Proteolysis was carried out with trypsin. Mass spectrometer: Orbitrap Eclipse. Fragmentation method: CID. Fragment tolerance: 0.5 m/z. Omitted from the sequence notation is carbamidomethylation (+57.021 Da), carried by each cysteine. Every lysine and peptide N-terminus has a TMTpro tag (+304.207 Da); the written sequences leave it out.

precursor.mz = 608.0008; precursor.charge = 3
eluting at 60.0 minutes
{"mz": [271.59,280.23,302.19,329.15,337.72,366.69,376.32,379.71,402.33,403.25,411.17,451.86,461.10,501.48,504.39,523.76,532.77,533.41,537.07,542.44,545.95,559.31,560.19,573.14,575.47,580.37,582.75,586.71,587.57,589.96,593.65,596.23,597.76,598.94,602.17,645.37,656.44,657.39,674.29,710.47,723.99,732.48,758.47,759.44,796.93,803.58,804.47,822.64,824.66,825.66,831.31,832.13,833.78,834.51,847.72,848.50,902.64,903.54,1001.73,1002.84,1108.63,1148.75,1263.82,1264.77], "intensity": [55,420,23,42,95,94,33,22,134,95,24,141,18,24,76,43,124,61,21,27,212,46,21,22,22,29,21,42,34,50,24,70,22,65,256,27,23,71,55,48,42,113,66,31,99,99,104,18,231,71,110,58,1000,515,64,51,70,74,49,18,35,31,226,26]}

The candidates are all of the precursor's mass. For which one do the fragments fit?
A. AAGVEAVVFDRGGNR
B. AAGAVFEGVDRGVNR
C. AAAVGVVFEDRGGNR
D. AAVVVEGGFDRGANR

Candidate A, AAGVEAVVFDRGGNR.

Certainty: very strong
Annotation:
* 280.23 = y5^2+
* 337.72 = y6^2+
* 376.32 = b1
* 402.33 = y7-H2O^2+ or b6^2+
* 403.25 = y4
* 451.86 = b7^2+ or y8-H2O^2+
* 504.39 = b3
* 542.44 = y5-NH3
* 545.95 = y10^2+
* 559.31 = y5
* 560.19 = y5 isotope
* 656.44 = y6-H2O
* 657.39 = y6-NH3
* 710.47 = b11^2+
* 723.99 = y14^2+
* 732.48 = b5
* 803.58 = b6
* 804.47 = y7-NH3
* 824.66 = b14^2+
* 902.64 = b7
* 903.54 = y8-NH3
* 1001.73 = b8
* 1002.84 = b8 isotope
* 1148.75 = b9
* 1263.82 = b10
* 1264.77 = b10 isotope